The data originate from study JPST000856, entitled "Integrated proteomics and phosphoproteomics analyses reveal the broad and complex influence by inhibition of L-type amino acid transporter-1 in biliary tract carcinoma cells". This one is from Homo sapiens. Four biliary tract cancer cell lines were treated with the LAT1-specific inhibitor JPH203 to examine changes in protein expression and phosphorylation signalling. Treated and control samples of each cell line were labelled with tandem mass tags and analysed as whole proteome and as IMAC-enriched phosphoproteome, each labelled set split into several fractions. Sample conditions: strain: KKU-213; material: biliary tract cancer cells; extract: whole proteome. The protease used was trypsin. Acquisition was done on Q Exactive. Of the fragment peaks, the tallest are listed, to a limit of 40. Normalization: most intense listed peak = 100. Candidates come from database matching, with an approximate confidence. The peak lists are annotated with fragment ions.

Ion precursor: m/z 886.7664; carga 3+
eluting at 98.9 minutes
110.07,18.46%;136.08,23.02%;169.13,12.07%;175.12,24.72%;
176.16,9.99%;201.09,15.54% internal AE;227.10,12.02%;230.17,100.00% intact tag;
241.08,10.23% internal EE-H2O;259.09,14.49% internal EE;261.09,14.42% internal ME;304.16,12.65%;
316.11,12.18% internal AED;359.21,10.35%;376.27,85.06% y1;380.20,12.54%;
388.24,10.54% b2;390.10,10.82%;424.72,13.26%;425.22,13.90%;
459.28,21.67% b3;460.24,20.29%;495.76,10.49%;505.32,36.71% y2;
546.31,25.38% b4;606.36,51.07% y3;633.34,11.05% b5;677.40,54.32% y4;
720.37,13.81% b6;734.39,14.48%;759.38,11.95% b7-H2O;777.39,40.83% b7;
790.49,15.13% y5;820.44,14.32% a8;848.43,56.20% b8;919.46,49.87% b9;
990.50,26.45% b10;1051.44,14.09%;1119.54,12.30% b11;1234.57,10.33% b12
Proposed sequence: [+229.1629]-ASASSSGAAAEDSSAMEELATEK[+229.1629]
P(correct): 0.99
PTMs: a TMT 6/10/11-plex tag on the N-terminus and a TMT 6/10/11-plex tag on K23
Explained intensity: 75%
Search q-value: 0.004
Protein match: Sodium/hydrogen exchanger 7 (SLC9A7, Q96T83)
Position in protein: 39-61
Neutral mass: 2657.277 Da
Peptide ends: one end was not made by the enzyme
Residues the ladder does not order: A1-S2, S13-E18